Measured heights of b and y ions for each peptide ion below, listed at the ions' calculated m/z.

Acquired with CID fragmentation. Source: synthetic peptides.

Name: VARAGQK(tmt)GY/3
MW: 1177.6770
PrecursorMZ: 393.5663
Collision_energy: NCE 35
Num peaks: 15
171.113 2 b2+
182.081 13 y1+
239.103 19 y2+
292.169 4 b6++
298.684 2 y3++
327.214 2 b3+
362.713 2 y4++
426.742 2 y6++
455.272 2 b5+
470.798 100 b7++
499.309 70 b8++
504.793 18 y7++
540.312 24 y8++
583.331 2 b6+
596.361 10 y3+

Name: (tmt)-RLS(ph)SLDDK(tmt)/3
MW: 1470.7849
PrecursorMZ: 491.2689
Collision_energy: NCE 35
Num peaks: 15
193.639 7 b1++
250.181 3 b2++
303.668 1 y3++
333.681 15 b3++
360.210 2 y4++
376.276 100 y1+
377.197 19 b4++
386.271 5 b1+
403.727 1 y5++
433.739 33 b5++
548.766 33 b7++
606.330 79 y3+
719.414 12 y4+
753.386 1 b4+
806.446 22 y5+

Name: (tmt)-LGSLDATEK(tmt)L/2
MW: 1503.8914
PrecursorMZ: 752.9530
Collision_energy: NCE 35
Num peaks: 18
343.254 13 b1+
395.747 1 y5++
400.276 7 b2+
487.308 14 b3+
489.360 28 y2+
600.392 11 b4+
618.402 12 y3+
687.406 40 b9++
715.419 100 b5+
719.450 13 y4+
786.456 9 b6+
790.487 88 y5+
887.504 10 b7+
905.514 21 y6+
1016.546 23 b8+
1018.598 10 y7+
1105.630 9 y8+
1162.652 35 y9+